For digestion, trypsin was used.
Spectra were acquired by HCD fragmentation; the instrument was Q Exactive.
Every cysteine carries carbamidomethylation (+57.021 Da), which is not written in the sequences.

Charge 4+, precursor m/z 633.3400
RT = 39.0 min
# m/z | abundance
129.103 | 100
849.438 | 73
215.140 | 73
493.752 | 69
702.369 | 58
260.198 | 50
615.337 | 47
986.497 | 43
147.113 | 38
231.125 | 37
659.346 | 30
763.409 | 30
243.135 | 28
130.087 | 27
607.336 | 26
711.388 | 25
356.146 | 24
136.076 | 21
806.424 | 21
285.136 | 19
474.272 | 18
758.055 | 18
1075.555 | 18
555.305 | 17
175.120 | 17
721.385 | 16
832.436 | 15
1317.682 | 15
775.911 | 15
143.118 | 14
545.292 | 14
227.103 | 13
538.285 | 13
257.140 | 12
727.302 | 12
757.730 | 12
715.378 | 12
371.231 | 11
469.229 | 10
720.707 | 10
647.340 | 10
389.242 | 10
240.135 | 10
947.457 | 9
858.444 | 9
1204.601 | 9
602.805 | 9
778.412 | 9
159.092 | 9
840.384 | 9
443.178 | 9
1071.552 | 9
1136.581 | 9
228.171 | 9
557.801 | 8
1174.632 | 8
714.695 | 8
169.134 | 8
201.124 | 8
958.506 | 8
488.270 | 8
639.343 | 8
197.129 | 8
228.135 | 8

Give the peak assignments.
ion	m/z
y1+	147.113
y2+	260.198
y3+	389.242
y5+	615.337
y6+	702.369
y7+	849.438
y8+	986.497
y8++	493.752
y9++	557.801
y10++	607.336
y12++	721.385
y13++	778.412
y18+++	720.707
y19+++	763.409
y20+++	806.424
b2+	243.135
b3+	371.231
b8++	488.270
b9++	545.292
b11+	1317.682
b11++	659.346
b16++	958.506
b16+++	639.343
b18++	1071.552
y1-H2O+	129.103
y1-NH3+	130.087
b4-NH3+	469.229
b7-H2O+	858.444
a2+	215.140
PE internal	227.103
NL internal	228.135
VK internal	228.171
HF-CO internal	257.140
HF internal	285.136
PEE internal	356.146
SPEE internal	443.178

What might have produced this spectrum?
{"LEKDRFSVNLDVKHFSPEELK": "98%"}